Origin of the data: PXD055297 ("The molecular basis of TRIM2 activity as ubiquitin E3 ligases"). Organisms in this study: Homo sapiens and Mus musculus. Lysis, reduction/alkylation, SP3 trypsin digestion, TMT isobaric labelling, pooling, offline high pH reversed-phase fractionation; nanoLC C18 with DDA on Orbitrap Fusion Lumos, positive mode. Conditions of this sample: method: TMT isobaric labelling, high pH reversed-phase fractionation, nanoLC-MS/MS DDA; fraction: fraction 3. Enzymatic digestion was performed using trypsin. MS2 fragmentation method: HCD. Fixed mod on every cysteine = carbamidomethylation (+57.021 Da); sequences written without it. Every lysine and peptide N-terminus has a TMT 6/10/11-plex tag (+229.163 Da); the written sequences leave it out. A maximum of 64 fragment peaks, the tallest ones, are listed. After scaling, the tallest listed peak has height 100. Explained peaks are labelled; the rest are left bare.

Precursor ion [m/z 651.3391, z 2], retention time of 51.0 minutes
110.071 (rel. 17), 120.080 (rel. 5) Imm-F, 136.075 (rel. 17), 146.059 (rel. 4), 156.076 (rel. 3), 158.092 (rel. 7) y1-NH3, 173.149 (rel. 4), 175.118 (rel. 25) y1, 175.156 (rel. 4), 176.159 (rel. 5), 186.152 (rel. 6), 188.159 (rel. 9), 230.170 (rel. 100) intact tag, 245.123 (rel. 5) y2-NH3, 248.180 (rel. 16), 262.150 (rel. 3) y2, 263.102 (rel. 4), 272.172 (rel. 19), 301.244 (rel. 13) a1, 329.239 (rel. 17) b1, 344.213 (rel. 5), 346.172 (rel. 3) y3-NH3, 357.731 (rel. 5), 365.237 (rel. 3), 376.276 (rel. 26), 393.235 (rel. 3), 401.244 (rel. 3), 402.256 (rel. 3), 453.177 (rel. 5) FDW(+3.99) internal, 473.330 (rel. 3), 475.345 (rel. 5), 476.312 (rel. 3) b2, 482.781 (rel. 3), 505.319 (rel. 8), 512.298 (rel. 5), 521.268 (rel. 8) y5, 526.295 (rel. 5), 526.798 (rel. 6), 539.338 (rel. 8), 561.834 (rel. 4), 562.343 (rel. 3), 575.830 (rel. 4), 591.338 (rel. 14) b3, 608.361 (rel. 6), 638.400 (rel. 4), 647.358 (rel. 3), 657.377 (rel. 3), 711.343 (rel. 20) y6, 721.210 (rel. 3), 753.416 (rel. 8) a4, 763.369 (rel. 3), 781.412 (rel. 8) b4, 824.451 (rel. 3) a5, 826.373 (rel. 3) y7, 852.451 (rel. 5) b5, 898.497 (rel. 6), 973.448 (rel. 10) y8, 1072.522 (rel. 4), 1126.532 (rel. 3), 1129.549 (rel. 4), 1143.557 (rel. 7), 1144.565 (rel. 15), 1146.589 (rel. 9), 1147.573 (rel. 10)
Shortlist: {"VFDW(+3.99)ASTSR": "90%"}
Modifications: oxidation to kynurenine on W4; Elemental formula: C55[13C]4H89N14[15N]O18; Error: +1.7 ppm; Matched intensity: 48%; Protein match: ATPase family AAA domain-containing protein 3A (Atad3a, Q925I1); Measured neutral mass: 1300.664 Da; Residues whose order the peaks leave open: S6-T7